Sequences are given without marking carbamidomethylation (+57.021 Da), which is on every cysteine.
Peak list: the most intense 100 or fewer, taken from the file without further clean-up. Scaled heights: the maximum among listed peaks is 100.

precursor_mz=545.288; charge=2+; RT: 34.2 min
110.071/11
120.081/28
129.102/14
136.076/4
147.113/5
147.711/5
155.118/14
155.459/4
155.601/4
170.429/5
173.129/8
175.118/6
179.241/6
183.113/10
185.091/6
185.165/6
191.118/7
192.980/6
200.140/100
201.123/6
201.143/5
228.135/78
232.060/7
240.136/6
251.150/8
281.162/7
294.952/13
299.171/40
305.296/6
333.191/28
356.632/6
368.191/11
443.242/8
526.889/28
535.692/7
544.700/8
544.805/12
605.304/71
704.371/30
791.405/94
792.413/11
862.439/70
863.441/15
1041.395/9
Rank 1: NLASVGSQWK (near certain, 99%)
Modifications: none; Elemental formula: C48H76N14O15; Calculated monoisotopic mass: 1088.5615 Da; Intensity explained: 70%; Protein match: Zinc finger protein 669 (ZNF669, Q96BR6); Location: 125-134; Protein's organism: Homo sapiens; Order taken from the database: N1-L2, G6-Q8
Annotated peaks: 129.10 (y1-H2O); 147.11 (y1); 200.14 (a2); 201.14 (a2 iso1); 228.14 (b2); 281.16 (b3-H2O); 299.17 (b3); 333.19 (y2); 368.19 (b4-H2O); 443.24 (y3-H2O); 605.30 (y5); 704.37 (y6); 791.41 (y7); 792.41 (y7 iso1); 862.44 (y8); 863.44 (y8 iso1)

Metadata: The sample derives from Homo sapiens. Protease used: trypsin. Fragmentation mode: HCD.